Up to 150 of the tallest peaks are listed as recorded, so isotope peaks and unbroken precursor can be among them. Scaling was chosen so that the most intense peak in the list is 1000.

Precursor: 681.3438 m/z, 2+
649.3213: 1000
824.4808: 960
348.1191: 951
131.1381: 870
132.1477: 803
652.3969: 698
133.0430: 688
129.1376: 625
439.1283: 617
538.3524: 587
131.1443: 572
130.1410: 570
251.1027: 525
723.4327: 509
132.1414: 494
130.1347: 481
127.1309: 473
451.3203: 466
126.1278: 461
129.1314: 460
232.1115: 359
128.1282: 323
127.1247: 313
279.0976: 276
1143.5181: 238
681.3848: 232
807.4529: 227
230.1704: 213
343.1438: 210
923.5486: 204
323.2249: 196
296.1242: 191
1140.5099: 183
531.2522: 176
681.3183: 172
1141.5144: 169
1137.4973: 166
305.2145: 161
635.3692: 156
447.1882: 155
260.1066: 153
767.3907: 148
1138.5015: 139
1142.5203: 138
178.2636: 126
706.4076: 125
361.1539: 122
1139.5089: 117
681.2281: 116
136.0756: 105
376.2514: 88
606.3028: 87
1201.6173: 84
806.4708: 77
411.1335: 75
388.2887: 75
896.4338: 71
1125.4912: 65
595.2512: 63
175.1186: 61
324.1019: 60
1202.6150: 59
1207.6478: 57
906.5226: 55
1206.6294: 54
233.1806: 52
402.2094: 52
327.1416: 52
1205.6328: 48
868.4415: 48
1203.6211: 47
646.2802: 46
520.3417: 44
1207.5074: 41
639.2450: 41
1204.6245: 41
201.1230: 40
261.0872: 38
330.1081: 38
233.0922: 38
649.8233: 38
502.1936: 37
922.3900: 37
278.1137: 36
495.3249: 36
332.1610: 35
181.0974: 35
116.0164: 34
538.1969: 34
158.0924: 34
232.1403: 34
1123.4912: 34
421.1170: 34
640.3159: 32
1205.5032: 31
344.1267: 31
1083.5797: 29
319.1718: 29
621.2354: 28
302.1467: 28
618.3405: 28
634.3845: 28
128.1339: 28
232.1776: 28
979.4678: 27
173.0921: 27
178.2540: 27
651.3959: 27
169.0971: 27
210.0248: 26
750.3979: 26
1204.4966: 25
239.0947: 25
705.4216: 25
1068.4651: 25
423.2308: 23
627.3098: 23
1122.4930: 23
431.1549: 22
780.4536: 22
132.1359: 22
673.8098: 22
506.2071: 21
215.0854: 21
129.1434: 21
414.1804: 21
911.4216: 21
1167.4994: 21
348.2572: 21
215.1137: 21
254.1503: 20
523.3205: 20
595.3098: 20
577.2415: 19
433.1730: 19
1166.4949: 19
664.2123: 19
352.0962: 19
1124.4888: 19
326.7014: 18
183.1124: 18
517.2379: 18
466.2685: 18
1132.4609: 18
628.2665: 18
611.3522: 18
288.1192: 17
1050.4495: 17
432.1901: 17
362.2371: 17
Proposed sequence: DYC[Carbamidomethyl]VTANSK[TMTpro]
Estimated probability: 0.90
Modifications: carbamidomethylation on C3 and a TMTpro tag on K9 | Formula: C51[13C]7H93N13[15N]2O20S | Theoretical neutral mass: 1360.6618 Da | Mass error: +8.3 ppm | Intensity explained: 66% | Protein: L-lactate dehydrogenase A chain (Ldha, P06151) | Species: Mus musculus | Observed mass: 1360.673 Da
Peak labels:
y1	451.3203
y2	538.3524
y3	652.3969
y4	723.4327
y5	824.4808
y6	923.5486
y7	1083.5797
b2	279.0976
b3	439.1283
b4	538.1969
b5	639.2450
y2-H2O	520.3417
y3-H2O	634.3845
y3-NH3	635.3692
y4-H2O	705.4216
y4-NH3	706.4076
y5-H2O	806.4708
y5-NH3	807.4529
y6-NH3	906.5226
b2-H2O	261.0872
b3-H2O	421.1170
b5-H2O	621.2354
a2	251.1027
a3	411.1335
int. TA	173.0921
int. VT-H2O	183.1124
int. VT	201.1230
int. C[Carbamidomethyl]V-CO	232.1115
int. C[Carbamidomethyl]V	260.1066
int. YC[Carbamidomethyl]	324.1019
int. C[Carbamidomethyl]VT-H2O	343.1438
int. C[Carbamidomethyl]VT	361.1539
int. C[Carbamidomethyl]VTA	432.1901
imm C(cam)	133.0430
imm Y	136.0756
whole tag	305.2145
reporter ion	126.1278
reporter ion	127.1247
reporter ion	127.1309
reporter ion	128.1282
reporter ion	128.1339
reporter ion	129.1314
reporter ion	129.1376
reporter ion	129.1434
reporter ion	130.1347
reporter ion	130.1410
reporter ion	131.1381
reporter ion	131.1443
reporter ion	132.1359
reporter ion	132.1414
reporter ion	132.1477

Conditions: The sample comes from Mus musculus. Recorded for this sample: material: heart. Protease used: trypsin. Acquisition details: instrument Orbitrap Fusion Lumos, fragmentation HCD.